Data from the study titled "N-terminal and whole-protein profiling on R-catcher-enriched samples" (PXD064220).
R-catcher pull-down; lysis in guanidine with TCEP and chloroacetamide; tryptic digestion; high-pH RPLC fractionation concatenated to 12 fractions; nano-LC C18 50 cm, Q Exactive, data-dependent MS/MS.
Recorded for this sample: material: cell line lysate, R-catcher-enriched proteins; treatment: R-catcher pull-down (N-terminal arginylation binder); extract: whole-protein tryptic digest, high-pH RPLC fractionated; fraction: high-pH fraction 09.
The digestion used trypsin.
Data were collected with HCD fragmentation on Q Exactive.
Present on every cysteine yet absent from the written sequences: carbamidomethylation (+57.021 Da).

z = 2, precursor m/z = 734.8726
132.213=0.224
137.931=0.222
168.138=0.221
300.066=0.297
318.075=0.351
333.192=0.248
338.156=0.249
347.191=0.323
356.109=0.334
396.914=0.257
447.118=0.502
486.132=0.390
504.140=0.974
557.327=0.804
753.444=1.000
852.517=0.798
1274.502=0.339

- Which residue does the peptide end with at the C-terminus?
  The residue is lysine (K).

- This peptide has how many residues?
  It has 13 residues.

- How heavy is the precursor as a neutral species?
  The expression (m/z − 1.00728) × 2 evaluates to 1467.731 Da.

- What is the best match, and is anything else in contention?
  * (+27.99)-ECEGIVPVPLAEK (confidence 0.90)

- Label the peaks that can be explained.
  347.19 [y3]; 557.33 [y5]; 753.44 [y7]; 852.52 [y8]; 318.08 [b2]; 447.12 [b3]; 504.14 [b4]; 300.07 [b2-H2O]; 486.13 [b4-H2O]

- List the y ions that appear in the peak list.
  y3, y5, y7 and y8.

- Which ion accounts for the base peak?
  What appears at m/z 753.444 is y7, namely the last 7 residues (PVPLAEK), charge 1+.

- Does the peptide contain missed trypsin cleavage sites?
  No site was missed.